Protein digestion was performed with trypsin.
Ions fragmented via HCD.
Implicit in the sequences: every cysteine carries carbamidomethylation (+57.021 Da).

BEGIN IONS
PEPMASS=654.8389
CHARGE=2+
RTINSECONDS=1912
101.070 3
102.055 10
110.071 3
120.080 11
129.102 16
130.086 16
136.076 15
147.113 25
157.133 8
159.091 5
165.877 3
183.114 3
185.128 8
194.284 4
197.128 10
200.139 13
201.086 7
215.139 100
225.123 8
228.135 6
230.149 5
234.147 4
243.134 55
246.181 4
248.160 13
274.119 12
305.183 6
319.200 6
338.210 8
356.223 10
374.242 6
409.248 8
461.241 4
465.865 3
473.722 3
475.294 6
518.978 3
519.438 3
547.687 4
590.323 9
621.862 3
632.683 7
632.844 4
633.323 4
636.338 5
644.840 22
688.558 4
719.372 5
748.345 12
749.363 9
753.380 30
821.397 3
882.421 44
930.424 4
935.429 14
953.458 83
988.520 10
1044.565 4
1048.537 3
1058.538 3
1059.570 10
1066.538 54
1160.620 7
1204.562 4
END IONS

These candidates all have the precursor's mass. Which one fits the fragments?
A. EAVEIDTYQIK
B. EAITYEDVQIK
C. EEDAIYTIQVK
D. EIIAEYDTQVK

Option D: EIIAEYDTQVK.

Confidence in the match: near certain
Peak identities: 215.139 a2, 953.458 y8, 243.134 b2, 1066.538 y9, 882.421 y7, 753.380 y6, 147.113 y1, 130.086 y1-NH3, 129.102 y1-H2O, 136.076 immonium Y, 935.429 b8, 200.139 int. QV-CO, 356.223 b3, 102.055 a1, 590.323 y5, 185.128 int. IA, 157.133 int. IA-CO, 409.248 b4-H2O, 225.123 b2-H2O, 338.210 b3-H2O, 201.086 int. AE, 228.135 int. QV, 475.294 y4, 374.242 y3, 719.372 b6, 246.181 y2, 101.070 immonium Q, 1048.537 y9-H2O